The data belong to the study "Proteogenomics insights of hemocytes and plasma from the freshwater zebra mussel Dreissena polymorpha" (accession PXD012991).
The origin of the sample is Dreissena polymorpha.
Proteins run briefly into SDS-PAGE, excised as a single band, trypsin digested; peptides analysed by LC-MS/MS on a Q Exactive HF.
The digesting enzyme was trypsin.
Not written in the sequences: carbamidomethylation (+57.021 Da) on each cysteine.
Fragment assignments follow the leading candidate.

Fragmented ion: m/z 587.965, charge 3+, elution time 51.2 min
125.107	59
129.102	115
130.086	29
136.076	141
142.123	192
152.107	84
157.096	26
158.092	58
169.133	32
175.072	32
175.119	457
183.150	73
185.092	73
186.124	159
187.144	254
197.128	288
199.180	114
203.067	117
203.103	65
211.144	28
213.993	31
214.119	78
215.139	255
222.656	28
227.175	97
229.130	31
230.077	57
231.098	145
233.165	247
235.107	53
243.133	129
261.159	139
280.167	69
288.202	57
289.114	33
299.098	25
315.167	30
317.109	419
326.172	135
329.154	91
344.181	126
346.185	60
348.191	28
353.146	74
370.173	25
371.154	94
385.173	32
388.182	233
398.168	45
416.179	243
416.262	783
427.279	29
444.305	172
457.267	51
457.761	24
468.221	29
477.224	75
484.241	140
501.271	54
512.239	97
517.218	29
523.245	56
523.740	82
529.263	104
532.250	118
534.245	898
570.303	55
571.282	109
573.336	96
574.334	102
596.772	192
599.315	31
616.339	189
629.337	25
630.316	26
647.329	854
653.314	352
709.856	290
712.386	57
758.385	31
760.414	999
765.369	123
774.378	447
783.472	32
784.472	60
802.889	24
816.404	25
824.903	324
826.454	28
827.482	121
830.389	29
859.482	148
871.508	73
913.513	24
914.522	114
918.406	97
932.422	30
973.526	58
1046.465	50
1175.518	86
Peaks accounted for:
| m/z | ion |
|---|---|
| 175.119 | y1+ |
| 444.305 | y3+ |
| 222.656 | y3++ |
| 280.167 | y4++ |
| 468.221 | y7++ |
| 532.250 | y8++ |
| 596.772 | y9++ |
| 653.314 | y10++ |
| 709.856 | y11++ |
| 774.378 | y12++ |
| 824.903 | y13++ |
| 215.139 | b2+ |
| 344.181 | b3+ |
| 457.267 | b4+ |
| 158.092 | y1-NH3+ |
| 427.279 | y3-NH3+ |
| 629.337 | y5-NH3+ |
| 758.385 | y6-NH3+ |
| 918.406 | y7-NH3+ |
| 1046.465 | y8-NH3+ |
| 523.245 | y8-H2O++ |
| 523.740 | y8-NH3++ |
| 1175.518 | y9-NH3+ |
| 765.369 | y12-H2O++ |
| 197.128 | b2-H2O+ |
| 326.172 | b3-H2O+ |
| 187.144 | a2+ |
Leading candidate: LTELIEQCESDLRR
Confidence: secure
PTMs: only the fixed ones | Matched intensity: 31% | Bonds covered: 10 of 13 | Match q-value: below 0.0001 | Protein match: Calcium uniporter protein (DPMN_035706, A0A9D4RN81) | Location: 303-316 | Organism: Dreissena polymorpha | Precursor neutral mass: 1760.873 Da